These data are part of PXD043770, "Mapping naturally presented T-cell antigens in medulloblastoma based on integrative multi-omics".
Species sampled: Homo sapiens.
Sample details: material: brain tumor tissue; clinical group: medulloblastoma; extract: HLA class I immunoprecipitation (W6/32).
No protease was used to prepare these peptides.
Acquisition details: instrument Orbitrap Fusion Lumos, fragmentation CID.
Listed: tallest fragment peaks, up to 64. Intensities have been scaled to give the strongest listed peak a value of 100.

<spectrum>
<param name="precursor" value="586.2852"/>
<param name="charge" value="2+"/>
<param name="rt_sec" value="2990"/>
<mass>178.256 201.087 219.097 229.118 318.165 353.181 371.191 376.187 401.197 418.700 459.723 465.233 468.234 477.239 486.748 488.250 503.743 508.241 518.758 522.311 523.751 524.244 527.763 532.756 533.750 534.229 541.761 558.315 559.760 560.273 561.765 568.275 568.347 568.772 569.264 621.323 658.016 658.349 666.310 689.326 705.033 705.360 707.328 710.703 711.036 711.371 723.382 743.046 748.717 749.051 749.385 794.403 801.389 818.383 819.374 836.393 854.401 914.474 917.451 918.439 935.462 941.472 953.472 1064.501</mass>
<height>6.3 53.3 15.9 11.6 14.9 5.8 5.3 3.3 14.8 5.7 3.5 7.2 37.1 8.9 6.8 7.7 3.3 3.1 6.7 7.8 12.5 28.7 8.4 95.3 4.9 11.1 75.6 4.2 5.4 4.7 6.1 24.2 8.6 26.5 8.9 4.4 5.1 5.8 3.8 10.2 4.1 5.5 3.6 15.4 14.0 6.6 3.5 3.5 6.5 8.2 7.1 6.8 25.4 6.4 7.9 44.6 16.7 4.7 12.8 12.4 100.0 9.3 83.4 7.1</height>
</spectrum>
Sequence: ETFKNSFVEA
Confidence in the match: confident
Alternative assignments: none
Molecular formula: C53H78N12O18; Explained intensity: 62%; Cleavages seen: 7 of 9; Neutral mass: 1170.556 Da; Residues whose order the peaks leave open: E1-T2, N5-S6
Peak assignments: {"y2": 219.097, "y3": 318.165, "y4": 465.233, "y6": 666.310, "y7": 794.403, "y8": 941.472, "b6": 707.328, "b7": 854.401, "b8": 953.472, "b8²⁺": 477.239, "b9²⁺": 541.761, "y2-H2O": 201.087, "b4-H2O": 488.250, "b6-H2O": 689.326, "b7-H2O": 836.393, "b7-H2O²⁺": 418.700, "b8-H2O": 935.462, "b8-H2O²⁺": 468.234, "b9-H2O": 1064.501, "b9-H2O²⁺": 532.756, "int. VE": 229.118, "int. FVE": 376.187}
Probably co-isolated: QELPGLSHQY (2+, m/z 586.29): b3 371.191, y4 534.229, y7 801.389, y8 914.474